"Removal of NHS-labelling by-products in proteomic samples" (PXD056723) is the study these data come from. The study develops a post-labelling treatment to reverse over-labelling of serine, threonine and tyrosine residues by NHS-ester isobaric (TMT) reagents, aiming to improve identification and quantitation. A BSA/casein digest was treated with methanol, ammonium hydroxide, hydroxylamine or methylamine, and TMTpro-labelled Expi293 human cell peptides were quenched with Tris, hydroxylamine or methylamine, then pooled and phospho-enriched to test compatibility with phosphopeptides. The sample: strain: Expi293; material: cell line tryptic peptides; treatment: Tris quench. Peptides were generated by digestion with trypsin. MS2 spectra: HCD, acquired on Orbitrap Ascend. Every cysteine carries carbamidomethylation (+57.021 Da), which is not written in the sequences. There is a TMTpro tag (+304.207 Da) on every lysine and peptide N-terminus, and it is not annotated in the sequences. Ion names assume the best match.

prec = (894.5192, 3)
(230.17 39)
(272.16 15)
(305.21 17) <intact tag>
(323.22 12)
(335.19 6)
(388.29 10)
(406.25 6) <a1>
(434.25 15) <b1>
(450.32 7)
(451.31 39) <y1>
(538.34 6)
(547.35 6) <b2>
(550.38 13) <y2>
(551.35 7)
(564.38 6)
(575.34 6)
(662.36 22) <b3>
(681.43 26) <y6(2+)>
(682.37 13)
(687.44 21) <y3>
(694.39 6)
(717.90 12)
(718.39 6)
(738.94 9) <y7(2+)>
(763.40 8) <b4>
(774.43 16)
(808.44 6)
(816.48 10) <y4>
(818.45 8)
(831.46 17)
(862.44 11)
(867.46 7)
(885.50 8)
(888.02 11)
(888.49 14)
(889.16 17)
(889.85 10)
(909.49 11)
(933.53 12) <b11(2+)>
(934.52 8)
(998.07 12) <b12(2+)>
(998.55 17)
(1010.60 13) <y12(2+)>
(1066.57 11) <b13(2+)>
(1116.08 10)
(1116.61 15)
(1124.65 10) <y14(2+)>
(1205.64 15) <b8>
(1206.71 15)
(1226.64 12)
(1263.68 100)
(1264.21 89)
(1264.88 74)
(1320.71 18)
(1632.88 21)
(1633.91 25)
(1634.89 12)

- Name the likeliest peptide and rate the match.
  #1 ELDTVTLEDIKEHVK: 0.99

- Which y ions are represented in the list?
  y1, y2, y3, y4, y6, y7, y12 and y14.

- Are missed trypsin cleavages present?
  1 left uncut: after K11.